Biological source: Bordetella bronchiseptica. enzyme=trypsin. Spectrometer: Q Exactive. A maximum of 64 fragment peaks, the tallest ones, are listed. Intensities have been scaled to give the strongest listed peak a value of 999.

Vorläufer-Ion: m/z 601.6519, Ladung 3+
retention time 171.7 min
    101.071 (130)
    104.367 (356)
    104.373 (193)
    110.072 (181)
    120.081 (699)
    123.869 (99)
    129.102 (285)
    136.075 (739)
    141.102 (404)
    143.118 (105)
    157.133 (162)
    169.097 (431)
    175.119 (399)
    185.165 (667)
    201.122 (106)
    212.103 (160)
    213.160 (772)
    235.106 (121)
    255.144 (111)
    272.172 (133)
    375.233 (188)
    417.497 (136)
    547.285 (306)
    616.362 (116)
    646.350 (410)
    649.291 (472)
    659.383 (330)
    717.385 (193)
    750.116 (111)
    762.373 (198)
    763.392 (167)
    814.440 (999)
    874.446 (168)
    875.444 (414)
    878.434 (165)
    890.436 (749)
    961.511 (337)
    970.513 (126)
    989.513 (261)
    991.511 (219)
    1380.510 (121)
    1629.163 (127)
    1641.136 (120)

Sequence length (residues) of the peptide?
Its length is 17 residues.

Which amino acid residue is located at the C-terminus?
It is arginine (R).

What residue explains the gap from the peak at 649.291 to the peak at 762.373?
The gap comes to 113.082. The residue that fits is leucine or isoleucine (L/I), residue mass 113.084.

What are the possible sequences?
RYDVDLAGVPAVGDSLR (99%)

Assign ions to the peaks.
ion	m/z
y1	175.12
y3	375.23
y5	547.29
y6	646.35
y7	717.39
y8	814.44
b5	649.29
b6	762.37
b8	890.44
b9	989.51
a9	961.51
imm. Y	136.08

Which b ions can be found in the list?
b5, b6, b8 and b9.

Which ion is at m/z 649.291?
It is b5 at m/z 649.291: the first 5 residues (RYDVD), charge 1+.